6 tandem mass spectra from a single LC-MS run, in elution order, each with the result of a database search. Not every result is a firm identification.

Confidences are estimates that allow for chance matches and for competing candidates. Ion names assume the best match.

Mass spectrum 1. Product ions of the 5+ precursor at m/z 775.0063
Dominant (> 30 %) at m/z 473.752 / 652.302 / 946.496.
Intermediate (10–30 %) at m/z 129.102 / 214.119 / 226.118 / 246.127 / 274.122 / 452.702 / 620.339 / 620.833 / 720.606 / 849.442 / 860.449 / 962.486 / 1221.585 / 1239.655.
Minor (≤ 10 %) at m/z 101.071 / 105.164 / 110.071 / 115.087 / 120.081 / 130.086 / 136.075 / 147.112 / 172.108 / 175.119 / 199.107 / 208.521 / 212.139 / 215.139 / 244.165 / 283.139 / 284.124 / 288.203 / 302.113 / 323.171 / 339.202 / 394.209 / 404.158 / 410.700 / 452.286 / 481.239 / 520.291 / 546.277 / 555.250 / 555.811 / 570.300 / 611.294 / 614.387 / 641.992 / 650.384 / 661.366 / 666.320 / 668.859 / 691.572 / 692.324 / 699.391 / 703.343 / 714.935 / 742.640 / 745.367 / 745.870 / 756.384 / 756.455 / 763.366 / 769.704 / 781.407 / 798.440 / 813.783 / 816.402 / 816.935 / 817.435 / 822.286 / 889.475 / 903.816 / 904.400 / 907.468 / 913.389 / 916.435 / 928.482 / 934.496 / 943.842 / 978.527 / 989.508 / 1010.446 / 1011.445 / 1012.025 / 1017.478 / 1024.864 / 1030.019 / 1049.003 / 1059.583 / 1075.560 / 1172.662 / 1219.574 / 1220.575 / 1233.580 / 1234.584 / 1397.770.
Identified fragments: 147.11 is y1 +K | 244.17 is y2 +P | 849.44 is y7 | 946.50 is y8 +P | 473.75 is y8(2+) | 1059.58 is y9 +L | 1172.66 is y10 +L | 1397.77 is y12 +PQ | 699.39 is y12(2+) | 798.44 is y14(2+) +PT | 934.50 is y18(2+) | 1075.56 is y21(2+) +PGQ | 756.46 is b7 | 520.29 is b10(2+) +PAD | 555.81 is b11(2+) +A | 1239.66 is b12 +E | 620.34 is b12(2+) | 668.86 is b13(2+) +P | 781.41 is b15(2+) +PQ | 816.94 is b16(2+) +A | 860.45 is b17(2+) +S | 1030.02 is b21(2+) | 129.10 is y1-H2O | 130.09 is y1-NH3 | 928.48 is y8-H2O | 989.51 is y19-H2O(2+) | 283.14 is int. PGQ | 284.12 is int. PAD | 323.17 is int. PPQ | 339.20 is int. PQL | 394.21 is int. PPQA | 452.29 is int. PQLL | 481.24 is int. PPQAS | 650.38 is int. PTPQLL | 703.34 is int. PPIEEH | 101.07 is Q immonium | 110.07 is H immonium | 817.44 is b16(2+) isotope
What it could be:
- LKVKEASPADAEPPQASPGQGAGSPTPQLLPPIEEHPK via the M+2 peak (90%)

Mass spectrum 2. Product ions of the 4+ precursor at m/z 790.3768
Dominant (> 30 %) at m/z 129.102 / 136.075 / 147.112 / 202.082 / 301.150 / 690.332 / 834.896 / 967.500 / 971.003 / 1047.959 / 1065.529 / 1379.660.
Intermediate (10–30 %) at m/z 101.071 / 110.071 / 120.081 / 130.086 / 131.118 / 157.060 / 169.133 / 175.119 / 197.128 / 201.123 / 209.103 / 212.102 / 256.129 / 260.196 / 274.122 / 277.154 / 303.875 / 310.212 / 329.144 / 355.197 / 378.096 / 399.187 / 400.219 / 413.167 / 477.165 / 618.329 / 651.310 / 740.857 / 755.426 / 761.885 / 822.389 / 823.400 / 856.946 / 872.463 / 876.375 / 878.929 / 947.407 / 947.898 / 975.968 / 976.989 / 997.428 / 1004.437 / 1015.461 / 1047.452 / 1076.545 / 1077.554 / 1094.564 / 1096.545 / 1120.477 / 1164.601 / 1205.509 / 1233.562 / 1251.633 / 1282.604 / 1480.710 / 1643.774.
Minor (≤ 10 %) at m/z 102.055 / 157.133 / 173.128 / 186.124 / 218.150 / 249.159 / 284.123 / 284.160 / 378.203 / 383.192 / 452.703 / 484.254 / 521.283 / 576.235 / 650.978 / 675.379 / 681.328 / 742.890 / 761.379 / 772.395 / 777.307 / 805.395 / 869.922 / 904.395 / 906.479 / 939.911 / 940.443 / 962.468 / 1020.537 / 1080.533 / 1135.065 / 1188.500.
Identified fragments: 147.11 is y1 +K | 260.20 is y2 +I | 755.43 is y6 | 967.50 is y8 +PD | 484.25 is y8(2+) | 1096.55 is y9 +E | 1282.60 is y11 +GE | 1379.66 is y12 +P | 690.33 is y12(2+) | 1480.71 is y13 +T | 740.86 is y13(2+) | 1643.77 is y14 +Y | 822.39 is y14(2+) | 878.93 is y15(2+) +L | 976.99 is y17(2+) +PV | 761.38 is y20(3+) +QSN | 202.08 is b2 +SN | 301.15 is b3 +V | 400.22 is b4 +V | 777.31 is b7 +DDM(ox) | 876.38 is b8 +V | 1004.44 is b9 +Q | 1205.51 is b11 +SN | 129.10 is y1-H2O | 130.09 is y1-NH3 | 681.33 is y12-H2O(2+) | 869.92 is y15-H2O(2+) | 284.12 is b3-NH3 | 383.19 is b4-NH3 | 169.13 is int. PV-CO | 197.13 is int. PV | 212.10 is int. NP | 249.16 is int. LY-CO | 256.13 is int. TPG | 277.15 is int. LY | 310.21 is int. PVL | 378.10 is int. DDM(ox) | 378.20 is int. LYT | 413.17 is int. PGEE | 477.17 is int. VDDM(ox) | 101.07 is Q immonium | 102.06 is E immonium | 110.07 is H immonium | 136.08 is Y immonium
What it could be:
- SNVVDDM(ox)VQSNPVLYTPGEEPDHC(cam)VVIK via the M+1 peak (99%)

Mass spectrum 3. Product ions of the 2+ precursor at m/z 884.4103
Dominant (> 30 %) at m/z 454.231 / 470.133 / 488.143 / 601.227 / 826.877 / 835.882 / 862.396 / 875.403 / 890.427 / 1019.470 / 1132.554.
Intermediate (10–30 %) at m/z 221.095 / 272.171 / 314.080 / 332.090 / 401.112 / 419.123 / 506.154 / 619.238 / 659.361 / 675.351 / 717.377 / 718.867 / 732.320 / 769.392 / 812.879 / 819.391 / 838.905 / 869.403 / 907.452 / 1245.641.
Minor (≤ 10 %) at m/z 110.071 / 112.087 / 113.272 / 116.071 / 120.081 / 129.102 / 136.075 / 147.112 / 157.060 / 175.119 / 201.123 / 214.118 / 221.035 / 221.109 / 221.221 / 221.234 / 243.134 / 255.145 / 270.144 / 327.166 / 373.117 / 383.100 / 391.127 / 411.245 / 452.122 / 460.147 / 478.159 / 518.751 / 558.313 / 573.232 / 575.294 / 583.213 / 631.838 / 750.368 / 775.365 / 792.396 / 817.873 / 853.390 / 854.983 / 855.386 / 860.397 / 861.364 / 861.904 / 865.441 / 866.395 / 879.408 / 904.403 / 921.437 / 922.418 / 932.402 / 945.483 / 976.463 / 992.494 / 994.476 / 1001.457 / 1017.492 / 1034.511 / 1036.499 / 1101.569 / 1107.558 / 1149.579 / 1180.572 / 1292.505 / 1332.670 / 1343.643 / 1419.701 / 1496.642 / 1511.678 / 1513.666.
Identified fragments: 116.07 is y1 +P | 272.17 is y2 +R | 907.45 is y7 | 454.23 is y7(2+) | 1036.50 is y8 +E | 518.75 is y8(2+) | 1149.58 is y9 +L | 575.29 is y9(2+) | 631.84 is y10(2+) +L | 675.35 is y11(2+) +S | 718.87 is y12(2+) +S | 769.39 is y13(2+) +T | 332.09 is b3 +C(pyrocam)ST | 419.12 is b4 +S | 506.15 is b5 +S | 619.24 is b6 +L | 732.32 is b7 +L | 861.36 is b8 +E | 932.40 is b9 +A | 1496.64 is b13 | 826.88 is b14(2+) +R | 255.15 is y2-NH3 | 411.25 is y3-NH3 | 558.31 is y4-NH3 | 659.36 is y5-NH3 | 819.39 is y6-NH3 | 890.43 is y7-NH3 | 1019.47 is y8-NH3 | 1132.55 is y9-NH3 | 1245.64 is y10-NH3 | 1332.67 is y11-NH3 | 1419.70 is y12-NH3 | 314.08 is b3-H2O | 401.11 is b4-H2O | 488.14 is b5-H2O | 601.23 is b6-H2O | 817.87 is b14-H2O(2+) | 391.13 is a4 | 478.16 is a5 | 904.40 is a9 | 875.40 is precursor-H2O(2+) | 201.12 is int. SL | 243.13 is int. LE | 112.09 is R-NH3 immonium | 120.08 is F immonium
What it could be:
- C(pyrocam)STSSLLEAC(cam)TFRRP (75%)

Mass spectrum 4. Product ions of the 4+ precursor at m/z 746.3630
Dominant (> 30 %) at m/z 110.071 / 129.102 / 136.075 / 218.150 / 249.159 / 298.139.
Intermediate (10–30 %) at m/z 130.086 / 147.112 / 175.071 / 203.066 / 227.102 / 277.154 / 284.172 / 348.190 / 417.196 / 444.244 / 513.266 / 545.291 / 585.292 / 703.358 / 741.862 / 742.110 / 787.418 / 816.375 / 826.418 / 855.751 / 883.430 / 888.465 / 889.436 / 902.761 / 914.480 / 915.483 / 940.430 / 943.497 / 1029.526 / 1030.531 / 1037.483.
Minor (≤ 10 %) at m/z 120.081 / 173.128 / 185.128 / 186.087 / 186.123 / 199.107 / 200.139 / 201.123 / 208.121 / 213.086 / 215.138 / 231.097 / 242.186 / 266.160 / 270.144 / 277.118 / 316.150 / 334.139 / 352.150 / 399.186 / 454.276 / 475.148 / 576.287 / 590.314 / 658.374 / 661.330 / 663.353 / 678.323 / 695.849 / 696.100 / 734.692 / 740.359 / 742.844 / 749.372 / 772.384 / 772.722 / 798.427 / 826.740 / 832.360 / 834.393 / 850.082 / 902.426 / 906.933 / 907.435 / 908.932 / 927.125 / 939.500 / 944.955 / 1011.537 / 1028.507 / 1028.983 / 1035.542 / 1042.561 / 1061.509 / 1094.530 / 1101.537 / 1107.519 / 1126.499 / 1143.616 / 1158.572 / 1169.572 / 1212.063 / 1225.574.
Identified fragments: 147.11 is y1 +K | 218.15 is y2 +A | 444.24 is y4 +PE | 545.29 is y5 +T | 658.37 is y6 +I | 787.42 is y7 +E | 888.47 is y8 +T | 513.27 is y9(2+) +H | 1169.57 is y11 +GS | 585.29 is y11(2+) | 678.32 is y13(2+) +AN(deam) | 742.84 is y14(2+) +E | 816.38 is y15(2+) +F | 908.93 is y17(2+) +GK | 1037.48 is y20(2+) +GEA | 1101.54 is y21(2+) +K | 734.69 is y21(3+) | 772.38 is y22(3+) +L | 826.74 is y23(3+) +Y | 855.75 is y24(3+) +S | 889.44 is y25(3+) +T | 927.13 is y26(3+) +I | 203.07 is b2 +DS | 316.15 is b3 +I | 417.20 is b4 +T | 1094.53 is b10 | 749.37 is b14(2+) | 906.93 is b17(2+) +EAN(deam) | 129.10 is y1-H2O | 130.09 is y1-NH3 | 200.14 is y2-H2O | 201.12 is y2-NH3 | 576.29 is y11-H2O(2+) | 1028.98 is y20-NH3(2+) | 298.14 is b3-H2O | 399.19 is b4-H2O | 175.07 is a2 | 741.86 is precursor-NH3(4+) | 186.12 is int. KG | 199.11 is int. TP | 213.09 is int. TE-H2O | 215.14 is int. IT | 227.10 is int. PE | 231.10 is int. TE | 242.19 is int. LK | 249.16 is int. YL-CO | 277.12 is int. FE | 277.15 is int. YL | 334.14 is int. TSY-H2O | 352.15 is int. TSY | 110.07 is H immonium | 120.08 is F immonium | 136.08 is Y immonium | 742.11 is precursor-NH3(4+) isotope | 772.72 is y22(3+) isotope | 907.44 is b17(2+) isotope
What it could be:
- DSITSYLKGEAGKFEAN(deam)GSHTEITPEAK via the M+1 peak (90%)

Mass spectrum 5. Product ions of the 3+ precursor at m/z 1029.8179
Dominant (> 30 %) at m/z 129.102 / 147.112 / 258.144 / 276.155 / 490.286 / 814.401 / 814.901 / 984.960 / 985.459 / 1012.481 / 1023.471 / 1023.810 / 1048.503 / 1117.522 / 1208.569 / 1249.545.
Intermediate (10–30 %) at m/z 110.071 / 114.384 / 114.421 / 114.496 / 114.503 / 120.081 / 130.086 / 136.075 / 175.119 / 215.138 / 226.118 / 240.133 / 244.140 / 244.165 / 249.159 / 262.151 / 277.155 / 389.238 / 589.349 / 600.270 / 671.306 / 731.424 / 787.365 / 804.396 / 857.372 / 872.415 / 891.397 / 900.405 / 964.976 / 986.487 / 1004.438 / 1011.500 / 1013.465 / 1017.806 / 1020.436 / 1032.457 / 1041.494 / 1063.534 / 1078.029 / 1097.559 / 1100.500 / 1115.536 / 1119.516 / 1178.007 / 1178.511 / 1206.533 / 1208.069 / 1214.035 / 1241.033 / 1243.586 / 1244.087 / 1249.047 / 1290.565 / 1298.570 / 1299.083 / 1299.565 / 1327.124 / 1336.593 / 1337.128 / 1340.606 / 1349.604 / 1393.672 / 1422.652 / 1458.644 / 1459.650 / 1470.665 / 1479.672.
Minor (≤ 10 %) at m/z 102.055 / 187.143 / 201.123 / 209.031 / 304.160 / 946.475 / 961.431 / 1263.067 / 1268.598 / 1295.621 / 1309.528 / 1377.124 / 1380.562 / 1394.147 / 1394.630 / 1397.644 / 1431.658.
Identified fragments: 147.11 is y1 +K | 276.16 is y2 +E | 389.24 is y3 +L | 490.29 is y4 +T | 589.35 is y5 +V | 731.42 is y7 +AA | 814.40 is y14(2+) | 984.96 is y17(2+) +PED | 1041.49 is y18(2+) +L | 1208.07 is y21(2+) +GEF | 1243.59 is y22(2+) +A | 600.27 is b6 | 671.31 is b7 +A | 857.37 is b9 +GE | 1004.44 is b10 +F | 1117.52 is b11 +L | 1458.64 is b14 +PED | 1178.01 is b21(2+) | 1249.05 is b23(2+) +AA | 1298.57 is b24(2+) +V | 129.10 is y1-H2O | 130.09 is y1-NH3 | 258.14 is y2-H2O | 1470.67 is y27-NH3(2+) | 226.12 is b2-NH3 | 1100.50 is b11-NH3 | 872.42 is b16-H2O(2+) | 1023.47 is precursor-NH3(3+) | 102.06 is E immonium | 120.08 is F immonium | 136.08 is Y immonium | 814.90 is y14(2+) isotope | 985.46 is y17(2+) isotope | 1023.81 is precursor-NH3(3+) isotope | 1178.51 is b21(2+) isotope | 1208.57 is y21(2+) isotope | 1244.09 is y22(2+) isotope | 1249.55 is b23(2+) isotope | 1299.08 is b24(2+) isotope | 1459.65 is b14 isotope
What it could be:
- KNGNGEAGEFLPEDFRDGEYEAAVTLEK via the M+2 peak (90%)

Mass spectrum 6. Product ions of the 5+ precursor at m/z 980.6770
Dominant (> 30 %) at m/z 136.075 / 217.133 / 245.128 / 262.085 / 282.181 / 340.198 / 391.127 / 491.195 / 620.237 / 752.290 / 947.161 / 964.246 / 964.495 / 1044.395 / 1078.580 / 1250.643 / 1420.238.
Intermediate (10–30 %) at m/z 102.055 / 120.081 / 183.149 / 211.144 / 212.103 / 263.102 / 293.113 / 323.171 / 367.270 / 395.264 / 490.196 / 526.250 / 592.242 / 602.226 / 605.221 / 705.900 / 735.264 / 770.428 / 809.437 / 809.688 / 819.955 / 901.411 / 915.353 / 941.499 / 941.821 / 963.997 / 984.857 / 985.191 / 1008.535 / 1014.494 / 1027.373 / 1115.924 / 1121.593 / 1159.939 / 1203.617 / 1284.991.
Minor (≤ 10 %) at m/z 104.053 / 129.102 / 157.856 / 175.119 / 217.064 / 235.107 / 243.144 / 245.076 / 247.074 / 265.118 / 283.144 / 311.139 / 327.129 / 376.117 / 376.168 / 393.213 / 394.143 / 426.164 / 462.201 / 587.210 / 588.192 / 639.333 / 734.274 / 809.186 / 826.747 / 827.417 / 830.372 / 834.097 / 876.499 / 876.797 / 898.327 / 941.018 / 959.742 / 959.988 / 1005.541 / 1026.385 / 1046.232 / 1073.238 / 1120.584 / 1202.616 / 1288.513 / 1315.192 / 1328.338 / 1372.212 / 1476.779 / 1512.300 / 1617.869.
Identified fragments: 175.12 is y1 +R | 705.90 is y11(2+) | 770.43 is y12(2+) +E | 819.96 is y13(2+) +V | 876.50 is y14(2+) +L | 941.02 is y15(2+) +E | 1005.54 is y16(2+) +E | 1120.58 is y18(2+) +TE | 1250.64 is y20(2+) +PY | 834.10 is y20(3+) | 876.80 is y21(3+) +K | 1420.24 is y23(2+) +PN | 947.16 is y23(3+) | 1476.78 is y24(2+) +I | 984.86 is y24(3+) | 1512.30 is y25(2+) +A | 1008.54 is y25(3+) | 1046.23 is y26(3+) +I | 1078.58 is y27(3+) +P | 1121.59 is y28(3+) +E | 1159.94 is y29(3+) +D | 1203.62 is y30(3+) +M | 1284.99 is y32(3+) +PF | 262.09 is b2 +M(ox)N | 391.13 is b3 +E | 490.20 is b4 +V | 605.22 is b5 +D | 752.29 is b6 +F | 915.35 is b7 +Y | 1044.40 is b8 +E | 1288.51 is b10 +PF | 327.13 is b3-CH4SO | 587.21 is b5-H2O | 588.19 is b5-NH3 | 734.27 is b6-H2O | 735.26 is b6-NH3 | 898.33 is b7-NH3 | 1026.39 is b8-H2O | 1027.37 is b8-NH3 | 462.20 is a4 | 183.15 is int. PI-CO | 211.14 is int. PI | 212.10 is int. PN | 217.13 is int. PF-CO | 235.11 is int. DF-CO | 243.14 is int. NK | 245.08 is int. DE | 245.13 is int. PF | 247.07 is int. MD | 263.10 is int. DF | 265.12 is int. YT | 282.18 is int. PIA | 283.14 is int. FY-CO | 293.11 is int. YE | 311.14 is int. FY | 340.20 is int. PNK | 376.12 is int. MDE | 376.17 is int. PFM | 394.14 is int. FMD | 395.26 is int. PIAI | 426.16 is int. DFY | 491.20 is int. PFMD | 620.24 is int. PFMDE | 102.06 is E immonium | 104.05 is M immonium | 120.08 is F immonium | 136.08 is Y immonium | 985.19 is y24(3+) isotope
What it could be:
- M(ox)NEVDFYEPFMDEPIAIPNKPYTEEELVEFVKEHQRPTLR via the M+3 peak (99%)

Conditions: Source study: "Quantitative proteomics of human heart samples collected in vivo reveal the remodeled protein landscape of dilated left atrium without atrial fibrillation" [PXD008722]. The sample was prepared from Homo sapiens. Sample conditions: material: right atrium biopsy; clinical group: mitral valve regurgitation; fraction: 11. Enzyme used for proteolysis: trypsin. Recorded with HCD fragmentation (instrument: Q Exactive).